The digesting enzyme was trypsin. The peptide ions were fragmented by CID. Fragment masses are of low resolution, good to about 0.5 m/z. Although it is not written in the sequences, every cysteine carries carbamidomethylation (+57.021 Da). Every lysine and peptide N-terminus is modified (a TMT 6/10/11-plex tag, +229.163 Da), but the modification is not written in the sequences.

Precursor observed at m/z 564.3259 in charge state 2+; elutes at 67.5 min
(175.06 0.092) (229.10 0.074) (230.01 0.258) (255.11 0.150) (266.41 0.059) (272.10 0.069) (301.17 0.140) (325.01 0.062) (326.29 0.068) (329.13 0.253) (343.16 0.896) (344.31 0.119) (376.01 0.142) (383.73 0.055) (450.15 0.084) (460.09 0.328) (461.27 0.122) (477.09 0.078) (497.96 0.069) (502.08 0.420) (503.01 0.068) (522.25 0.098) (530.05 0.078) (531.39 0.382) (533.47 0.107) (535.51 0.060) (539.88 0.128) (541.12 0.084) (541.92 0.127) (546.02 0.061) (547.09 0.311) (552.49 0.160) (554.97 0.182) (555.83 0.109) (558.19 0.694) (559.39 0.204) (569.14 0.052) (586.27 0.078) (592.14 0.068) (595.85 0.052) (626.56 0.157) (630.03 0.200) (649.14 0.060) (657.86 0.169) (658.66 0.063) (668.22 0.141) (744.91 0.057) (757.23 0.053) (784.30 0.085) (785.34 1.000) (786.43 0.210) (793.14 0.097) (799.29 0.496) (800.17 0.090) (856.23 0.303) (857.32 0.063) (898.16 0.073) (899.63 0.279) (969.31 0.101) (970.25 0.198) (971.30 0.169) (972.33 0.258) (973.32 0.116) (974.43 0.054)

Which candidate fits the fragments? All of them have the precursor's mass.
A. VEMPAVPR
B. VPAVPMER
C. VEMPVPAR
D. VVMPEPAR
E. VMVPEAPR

E = VMVPEAPR. For the b and y ions, the match counts are 6 for A, 4 for B, 5 for C, 7 for D and 11 for E.

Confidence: 98%
Fragment ions: 785.34 -> b5; 343.16 -> y3; 799.29 -> y7; 531.39 -> a3; 460.09 -> b2; 856.23 -> b6; 329.13 -> b1; 786.43 -> b5 13C; 255.11 -> y2-NH3; 668.22 -> y6; 301.17 -> a1; 461.27 -> b2 13C; 175.06 -> y1; 800.17 -> y7 13C; 272.10 -> y2; 857.32 -> b6 13C; 325.01 -> y3-H2O; 569.14 -> y5